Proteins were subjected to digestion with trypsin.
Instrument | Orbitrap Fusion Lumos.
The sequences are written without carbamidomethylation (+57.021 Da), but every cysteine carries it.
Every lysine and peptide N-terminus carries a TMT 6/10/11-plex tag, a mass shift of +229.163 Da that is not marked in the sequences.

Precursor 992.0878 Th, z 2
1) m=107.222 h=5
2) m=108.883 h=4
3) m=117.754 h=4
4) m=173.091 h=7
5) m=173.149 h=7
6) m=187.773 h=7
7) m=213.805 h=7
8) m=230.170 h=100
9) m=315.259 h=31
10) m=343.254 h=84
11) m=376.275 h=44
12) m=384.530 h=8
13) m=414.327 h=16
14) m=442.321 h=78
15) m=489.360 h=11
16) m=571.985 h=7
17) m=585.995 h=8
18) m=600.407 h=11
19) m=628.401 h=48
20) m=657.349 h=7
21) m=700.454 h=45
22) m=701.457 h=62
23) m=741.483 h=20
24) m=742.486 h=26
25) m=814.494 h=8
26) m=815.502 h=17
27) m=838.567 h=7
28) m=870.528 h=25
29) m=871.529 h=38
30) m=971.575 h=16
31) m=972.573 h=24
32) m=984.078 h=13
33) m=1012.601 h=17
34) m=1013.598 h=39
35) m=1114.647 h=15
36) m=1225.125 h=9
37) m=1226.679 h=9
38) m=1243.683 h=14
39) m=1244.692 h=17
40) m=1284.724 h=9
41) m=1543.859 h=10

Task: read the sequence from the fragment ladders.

The precursor is at m/z 992.0878, its charge is 2+, and its neutral mass is 1982.161 Da.

For the y series, read from the C-terminus and start from water plus a proton (19.018):
y1 376.275: +357.257 = K(+229.16)
y2 489.360: +113.085 = L/I
y4 700.454: +211.094 = a gap that fits N + P (order open)
y5 814.494: +114.040 = N
y7 1012.601: +198.107 = a gap that fits P + T (order open)
Beyond the last y ion, up to the whole peptide (MH+): 970.57 = a gap of unknown composition

b fragments, read from the N-terminus, starting with one proton (1.007):
b1 343.254: +342.247 = L/I with the terminal +229.16
b2 442.321: +99.067 = V
b3 628.401: +186.080 = W
b4 741.483: +113.082 = L/I
b5 870.528: +129.045 = E
b6 971.575: +101.047 = T

Result: LVWLET[198.107]N[211.094]LK, incomplete where a mass is shown. Any L could be I.

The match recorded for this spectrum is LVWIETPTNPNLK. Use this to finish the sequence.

- PT: calculated 198.100, observed 198.107
- PN: calculated 211.096, observed 211.094
Peptide mass: 1982.161 Da (calculated).

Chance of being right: 0.99
Annotated peaks: 230.170 [cleaved tag], 315.259 [a1], 343.254 [b1], 376.275 [y1], 414.327 [a2], 442.321 [b2], 489.360 [y2], 600.407 [a3], 628.401 [b3], 700.454 [y4], 741.483 [b4], 814.494 [y5], 870.528 [b5], 971.575 [b6], 1012.601 [y7]